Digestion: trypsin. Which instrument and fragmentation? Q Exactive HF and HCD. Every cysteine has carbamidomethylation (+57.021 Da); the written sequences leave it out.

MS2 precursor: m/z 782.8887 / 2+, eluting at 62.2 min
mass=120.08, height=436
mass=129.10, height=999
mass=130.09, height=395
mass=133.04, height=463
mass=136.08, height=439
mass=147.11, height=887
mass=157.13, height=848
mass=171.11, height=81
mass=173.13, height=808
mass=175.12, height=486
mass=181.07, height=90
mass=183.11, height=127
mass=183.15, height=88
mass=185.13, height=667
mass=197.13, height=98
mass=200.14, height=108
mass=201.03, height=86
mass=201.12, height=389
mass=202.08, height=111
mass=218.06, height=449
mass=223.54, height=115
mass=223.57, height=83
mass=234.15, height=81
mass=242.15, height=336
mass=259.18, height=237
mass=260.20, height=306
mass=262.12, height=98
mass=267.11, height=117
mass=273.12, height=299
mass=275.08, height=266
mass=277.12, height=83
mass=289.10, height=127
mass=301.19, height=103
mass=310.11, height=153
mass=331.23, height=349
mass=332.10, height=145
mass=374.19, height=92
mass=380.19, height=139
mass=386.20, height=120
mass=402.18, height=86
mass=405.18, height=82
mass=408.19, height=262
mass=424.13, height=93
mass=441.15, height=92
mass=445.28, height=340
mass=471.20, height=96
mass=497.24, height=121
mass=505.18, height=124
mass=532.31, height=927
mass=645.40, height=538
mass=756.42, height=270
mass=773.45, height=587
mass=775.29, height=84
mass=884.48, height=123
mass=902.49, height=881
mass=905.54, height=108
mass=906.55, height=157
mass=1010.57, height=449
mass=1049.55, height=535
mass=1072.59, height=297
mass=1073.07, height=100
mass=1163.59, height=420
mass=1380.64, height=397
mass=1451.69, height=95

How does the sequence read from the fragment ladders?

Precursor: m/z 782.8887; charge: 2+; neutral mass: 1563.763 Da.

y-ion ladder, read starting at the C-terminus, from H2O plus a proton (19.018):
y1 147.11: +128.09 = K
y2 260.20: +113.09 = L/I
y3 331.23: +71.03 = A
y4 445.28: +114.05 = N
y5 532.31: +87.03 = S
y6 645.40: +113.09 = L/I
y7 773.45: +128.05 = Q
y8 902.49: +129.04 = E
y9 1049.55: +147.06 = F
y10 1163.59: +114.04 = N
y12 1380.64: +217.05 = perhaps C(+57.02) + G (order unknown)
y13 1451.69: +71.05 = A
Delta mass, final y ion to intact peptide (MH+): 113.08 = L/I

b ladder, starting at 1.007 for a proton, read from the N-terminus:
b2 185.13: +184.12 = perhaps A + L/I (order unknown)
b3 242.15: +57.02 = G
b4 402.18: +160.03 = C(+57.02)

IAGCNFEQLSNAIK matches; calculated mass 1563.772 Da. The steps do not tell L from I, so the letters chosen there are not shown by the ladders.

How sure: very high, 99%
Peak annotations: {"120.08": "imm(F)", "129.10": "y1-H2O", "130.09": "y1-NH3", "133.04": "imm(C(cam))", "147.11": "y1", "157.13": "a2", "173.13": "internal-LS-CO", "183.11": "internal-LS-H2O", "185.13": "b2", "201.12": "internal-LS", "202.08": "internal-SN", "218.06": "internal-GC", "242.15": "b3", "260.20": "y2", "262.12": "internal-NF", "273.12": "internal-SNA", "275.08": "internal-CN", "277.12": "internal-FE", "289.10": "internal-AGC", "331.23": "y3", "332.10": "internal-GCN", "374.19": "a4", "386.20": "internal-LSNA", "402.18": "b4", "445.28": "y4", "532.31": "y5", "645.40": "y6", "756.42": "y7-NH3", "773.45": "y7", "884.48": "y8-H2O", "902.49": "y8", "1049.55": "y9", "1163.59": "y10", "1380.64": "y12", "1451.69": "y13"}